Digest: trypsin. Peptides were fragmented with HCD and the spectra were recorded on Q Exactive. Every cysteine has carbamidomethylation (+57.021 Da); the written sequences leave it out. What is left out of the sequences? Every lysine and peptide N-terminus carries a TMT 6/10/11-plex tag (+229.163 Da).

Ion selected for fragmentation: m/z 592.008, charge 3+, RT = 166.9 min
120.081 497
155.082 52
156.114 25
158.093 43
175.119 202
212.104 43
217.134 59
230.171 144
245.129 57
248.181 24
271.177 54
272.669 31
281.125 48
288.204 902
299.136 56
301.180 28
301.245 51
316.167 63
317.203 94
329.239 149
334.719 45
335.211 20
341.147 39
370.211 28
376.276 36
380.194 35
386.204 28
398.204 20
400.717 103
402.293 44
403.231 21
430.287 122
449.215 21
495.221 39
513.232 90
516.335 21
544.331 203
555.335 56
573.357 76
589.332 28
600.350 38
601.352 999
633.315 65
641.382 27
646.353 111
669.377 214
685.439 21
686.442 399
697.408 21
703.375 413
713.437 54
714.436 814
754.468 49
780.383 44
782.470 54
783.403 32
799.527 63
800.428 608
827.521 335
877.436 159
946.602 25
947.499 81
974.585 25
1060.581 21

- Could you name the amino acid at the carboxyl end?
  Arginine, written R.

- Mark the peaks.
  imm F = 120.081 | internal PG = 155.082 | y1-NH3 = 158.093 | y1 = 175.119 | internal PGG = 212.104 | internal FP-CO = 217.134 | tag ion = 230.171 | internal FP = 245.129 | y2-NH3 = 271.177 | y2 = 288.204 | internal PGGS = 299.136 | b1 = 317.203 | y3-NH3 = 386.204 | internal PGGSV = 398.204 | y8^2 = 400.717 | a2 = 402.293 | y3 = 403.231 | b2 = 430.287 | internal PGGSVD = 513.232 | a3 = 516.335 | b3 = 544.331 | a4 = 573.357 | y5 = 589.332 | b4 = 601.352 | y6 = 646.353 | a5 = 686.442 | b5-NH3 = 697.408 | y7 = 703.375 | b5 = 714.436 | y8-NH3 = 783.403 | a6 = 799.527 | y8 = 800.428 | b6 = 827.521 | y9 = 947.499 | b7 = 974.585 | y10 = 1060.581

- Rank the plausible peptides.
  SINGILFPGGSVDLR (confidence 0.99)
Probably mixed in: VPENLLPFAVQCR, 3+, precursor 591.33. Ions: b3 = 555.335 | y5 = 633.315 | b4 = 669.377 | y6 = 780.383 | y7 = 877.436